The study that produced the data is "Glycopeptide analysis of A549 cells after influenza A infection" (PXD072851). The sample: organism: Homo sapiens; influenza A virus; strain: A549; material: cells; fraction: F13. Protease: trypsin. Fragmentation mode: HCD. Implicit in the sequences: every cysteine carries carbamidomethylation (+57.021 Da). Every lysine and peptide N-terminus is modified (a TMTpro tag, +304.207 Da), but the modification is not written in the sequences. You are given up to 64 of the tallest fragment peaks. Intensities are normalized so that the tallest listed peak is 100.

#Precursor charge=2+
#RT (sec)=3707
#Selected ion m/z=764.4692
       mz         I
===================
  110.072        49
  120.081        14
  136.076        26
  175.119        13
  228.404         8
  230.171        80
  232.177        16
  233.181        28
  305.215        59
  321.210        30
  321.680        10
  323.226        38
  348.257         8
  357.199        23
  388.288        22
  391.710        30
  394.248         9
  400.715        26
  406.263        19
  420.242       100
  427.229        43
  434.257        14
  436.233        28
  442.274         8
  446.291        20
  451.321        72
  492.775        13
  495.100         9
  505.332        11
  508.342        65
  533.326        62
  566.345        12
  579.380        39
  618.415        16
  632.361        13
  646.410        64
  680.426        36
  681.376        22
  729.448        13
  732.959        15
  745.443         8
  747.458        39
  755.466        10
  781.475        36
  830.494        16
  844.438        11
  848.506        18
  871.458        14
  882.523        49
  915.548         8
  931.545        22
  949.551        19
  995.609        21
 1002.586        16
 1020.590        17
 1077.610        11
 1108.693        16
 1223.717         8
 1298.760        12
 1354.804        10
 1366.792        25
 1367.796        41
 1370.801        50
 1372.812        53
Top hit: DLLTTTAGK
Confidence: confident
Mods: only the fixed ones | Formula: C55[13C]14H120N12[15N]4O21 | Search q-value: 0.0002 | Protein's organism: Homo sapiens | Order taken from the database: none
Ion assignments:
cleaved tag	305.22
b1	420.24
y1	451.32
a2	505.33
y2	508.34
b2	533.33
y3	579.38
a3	618.42
b3	646.41
y4	680.43
b4-H2O	729.45
b4	747.46
p-H2O++	755.47
y5	781.48
b5-H2O	830.49
b5	848.51
y6	882.52
b6-H2O	931.55
b6	949.55
y7	995.61
b7-H2O	1002.59
b7	1020.59
b8	1077.61
y8	1108.69